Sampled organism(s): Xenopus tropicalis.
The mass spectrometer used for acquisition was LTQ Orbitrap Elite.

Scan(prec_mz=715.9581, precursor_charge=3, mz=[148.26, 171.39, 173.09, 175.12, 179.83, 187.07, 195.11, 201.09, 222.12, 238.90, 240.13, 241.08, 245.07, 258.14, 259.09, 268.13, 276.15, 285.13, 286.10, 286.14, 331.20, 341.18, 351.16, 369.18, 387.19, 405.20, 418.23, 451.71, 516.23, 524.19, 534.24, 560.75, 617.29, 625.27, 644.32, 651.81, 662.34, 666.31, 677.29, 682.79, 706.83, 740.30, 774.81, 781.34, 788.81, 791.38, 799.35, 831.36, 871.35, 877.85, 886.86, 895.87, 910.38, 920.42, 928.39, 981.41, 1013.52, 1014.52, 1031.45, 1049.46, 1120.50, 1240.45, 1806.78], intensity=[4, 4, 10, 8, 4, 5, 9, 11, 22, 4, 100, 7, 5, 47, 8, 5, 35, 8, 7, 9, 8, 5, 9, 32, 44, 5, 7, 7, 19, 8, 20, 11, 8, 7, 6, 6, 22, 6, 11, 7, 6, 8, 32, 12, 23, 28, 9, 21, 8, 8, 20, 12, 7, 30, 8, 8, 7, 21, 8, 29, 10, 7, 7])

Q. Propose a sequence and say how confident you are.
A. EKEIS[Phospho]DDEAEEEKEEEK
Match confidence: 99%
Next best: none

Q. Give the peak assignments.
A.
int EA-CO 173.09
int EA 201.09
b2-H2O 240.13
int EE-H2O 241.08
int DE 245.07
b2 258.14
int EE 259.09
y2 276.15
b3-H2O 369.18
b3 387.19
y3 405.20
y7-H2O++ 451.71
y4-H2O 516.23
y4 534.24
y9++ 560.75
y10++ 625.27
y5-H2O 644.32
y5 662.34
y11++ 682.79
y12++ 740.30
y13-H3PO4++ 774.81
y6 791.38
b7-H3PO4 799.35
y14-H3PO4++ 831.36
b14++ 871.35
b15-H3PO4++ 886.86
y15-H3PO4++ 895.87
y7 920.42
b8-H3PO4 928.39
y8-H2O 1031.45
y8 1049.46
y9 1120.50

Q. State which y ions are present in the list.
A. y2, y3, y4, y5, y6, y7, y8, y9, y10, y11 and y12.

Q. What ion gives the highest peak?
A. m/z 240.13, ion b2-H2O, the first 2 residues (EK), charge 1+ after loss of water.